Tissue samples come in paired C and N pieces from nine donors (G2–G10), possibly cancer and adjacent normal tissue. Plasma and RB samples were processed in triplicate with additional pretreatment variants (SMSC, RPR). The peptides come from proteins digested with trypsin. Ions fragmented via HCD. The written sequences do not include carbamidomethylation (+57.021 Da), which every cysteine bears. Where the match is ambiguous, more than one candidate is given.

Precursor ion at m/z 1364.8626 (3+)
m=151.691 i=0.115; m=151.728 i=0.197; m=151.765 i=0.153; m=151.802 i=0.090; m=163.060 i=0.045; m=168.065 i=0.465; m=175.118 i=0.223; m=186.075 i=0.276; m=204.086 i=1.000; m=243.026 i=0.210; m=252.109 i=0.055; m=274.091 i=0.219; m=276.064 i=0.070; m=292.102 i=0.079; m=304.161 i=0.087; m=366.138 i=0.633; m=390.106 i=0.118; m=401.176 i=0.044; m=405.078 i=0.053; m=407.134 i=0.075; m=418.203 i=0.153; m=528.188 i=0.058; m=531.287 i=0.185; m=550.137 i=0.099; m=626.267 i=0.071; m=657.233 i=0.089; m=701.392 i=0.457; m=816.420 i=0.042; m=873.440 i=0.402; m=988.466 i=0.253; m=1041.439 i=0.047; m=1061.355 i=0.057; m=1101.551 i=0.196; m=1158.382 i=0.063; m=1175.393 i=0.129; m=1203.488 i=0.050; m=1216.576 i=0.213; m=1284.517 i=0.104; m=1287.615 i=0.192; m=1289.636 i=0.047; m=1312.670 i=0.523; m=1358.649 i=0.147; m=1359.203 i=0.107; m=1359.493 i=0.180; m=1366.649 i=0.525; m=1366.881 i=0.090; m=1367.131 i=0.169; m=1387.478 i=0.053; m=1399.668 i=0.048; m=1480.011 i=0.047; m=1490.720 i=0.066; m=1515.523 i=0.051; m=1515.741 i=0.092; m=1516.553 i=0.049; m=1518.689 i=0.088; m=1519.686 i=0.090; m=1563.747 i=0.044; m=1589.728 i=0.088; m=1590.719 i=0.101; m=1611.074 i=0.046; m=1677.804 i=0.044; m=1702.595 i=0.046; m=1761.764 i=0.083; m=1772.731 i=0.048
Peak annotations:
- y6, 701.392
- y8, 873.440
- y9, 988.466
- y1, 175.118
- y11, 1216.576
- y10, 1101.551
- y12, 1287.615
- y4, 531.287
- y3, 418.203
- y13, 1358.649
- b9, 1175.393
- b3, 390.106
- y15 M+1, 1590.719
- b4, 550.137
- y14 M+1, 1519.686
- y15, 1589.728
- y14, 1518.689
- y2, 304.161
- y17, 1761.764
- internal PYNHN, 626.267
- b2, 276.064
- b8, 1061.355
- b11, 1387.478
- b12, 1515.523
- y3-NH3, 401.176
- y7, 816.420
Ranking:
1) CDNCPYNHNPDQADTDNNGEGDACAADIDGDGILNER (confidence 99%)
Mods: only the fixed ones
Formula: C159H238N52O70S3
Precursor mass error: -4.0 ppm
Stretches of unproven order: C1-D2, P5-H8, P10-D11, A13-E20, G21-D22, G32-I33